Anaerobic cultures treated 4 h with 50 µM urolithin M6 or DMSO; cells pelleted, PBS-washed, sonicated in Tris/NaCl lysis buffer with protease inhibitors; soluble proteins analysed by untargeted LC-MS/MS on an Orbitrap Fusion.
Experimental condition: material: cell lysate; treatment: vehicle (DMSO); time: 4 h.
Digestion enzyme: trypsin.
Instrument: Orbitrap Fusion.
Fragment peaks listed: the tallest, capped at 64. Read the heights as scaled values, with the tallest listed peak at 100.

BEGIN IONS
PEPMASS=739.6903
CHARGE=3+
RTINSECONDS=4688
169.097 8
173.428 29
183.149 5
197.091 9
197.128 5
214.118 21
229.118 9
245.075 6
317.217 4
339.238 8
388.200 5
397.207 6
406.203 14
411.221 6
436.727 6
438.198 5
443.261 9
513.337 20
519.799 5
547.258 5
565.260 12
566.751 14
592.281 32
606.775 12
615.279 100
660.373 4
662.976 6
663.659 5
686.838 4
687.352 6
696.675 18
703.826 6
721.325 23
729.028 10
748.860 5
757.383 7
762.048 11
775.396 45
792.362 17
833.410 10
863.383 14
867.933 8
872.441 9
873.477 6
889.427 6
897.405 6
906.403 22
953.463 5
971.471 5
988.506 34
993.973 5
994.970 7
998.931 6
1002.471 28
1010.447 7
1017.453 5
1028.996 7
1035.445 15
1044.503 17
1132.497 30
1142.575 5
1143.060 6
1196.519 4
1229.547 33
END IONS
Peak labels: b2-NH3 at 197.091; b2 at 214.118; int. PIK at 339.238; y4 at 406.203; int. PPEN at 438.198; y10^2 at 566.751; y5 at 592.281; y11^2 at 615.279; int. PIKGTY at 660.373; y6 at 721.325; y7 at 792.362; b8 at 873.477; y16^2 at 897.405; y8 at 906.403; b9-NH3 at 971.471; b9 at 988.506; y18^2 at 1002.471; y9 at 1035.445; y10 at 1132.497; y11 at 1229.547
Possible identities: {"VNPIKGTYDPPENAEWGSSR": "99%"}
Mods: none
Calculated monoisotopic mass: 2216.0498 Da
Error: -0.3 ppm
Matched intensity: 52%
Bonds covered: 11 of 19
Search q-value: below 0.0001
Protein: Cell wall-binding repeat protein (CLOSTASPAR_00960, C0CVF7)
Position in protein: 154-173
Stretches of unproven order: V1-N2, P3-I4, K5-Y8, G17-R20